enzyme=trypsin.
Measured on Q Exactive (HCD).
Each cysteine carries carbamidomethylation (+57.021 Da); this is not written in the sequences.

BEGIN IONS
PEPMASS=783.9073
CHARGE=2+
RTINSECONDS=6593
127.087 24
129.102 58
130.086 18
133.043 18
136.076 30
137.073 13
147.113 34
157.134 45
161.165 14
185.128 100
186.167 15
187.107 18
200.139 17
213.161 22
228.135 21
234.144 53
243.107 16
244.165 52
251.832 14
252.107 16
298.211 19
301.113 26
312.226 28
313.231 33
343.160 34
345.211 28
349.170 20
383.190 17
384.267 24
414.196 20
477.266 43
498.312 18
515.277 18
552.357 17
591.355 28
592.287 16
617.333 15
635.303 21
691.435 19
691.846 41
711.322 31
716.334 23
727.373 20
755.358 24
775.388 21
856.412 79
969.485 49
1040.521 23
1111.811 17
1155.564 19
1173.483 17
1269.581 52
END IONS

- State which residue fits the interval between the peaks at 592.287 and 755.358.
  With a residue mass of 163.063, tyrosine (Y) matches the gap of 163.071.

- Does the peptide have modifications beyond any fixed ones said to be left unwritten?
  No reportable modification.

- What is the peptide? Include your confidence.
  {"LALNDALTYDKDSK": "very high, 99%"}

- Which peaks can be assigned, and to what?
  129.102: y1-H2O, 130.086: y1-NH3, 136.076: immonium Y, 147.113: y1, 157.134: a2, 185.128: b2, 200.139: internal LN-CO, 228.135: internal LN, 234.144: y2, 298.211: b3, 301.113: internal NDA, 343.160: internal LND, 349.170: y3, 414.196: internal ALND, 477.266: y4, 592.287: y5, 635.303: y11++, 691.846: y12++, 727.373: y13++, 755.358: y6, 775.388: p-NH3++, 856.412: y7, 969.485: y8, 1040.521: y9, 1155.564: y10, 1269.581: y11

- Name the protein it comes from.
  Plant heme peroxidase family profile domain-containing protein (LOC112273502, A0A2K1L8N1), residues 131 to 144; it is shared, with other genes numbering 2.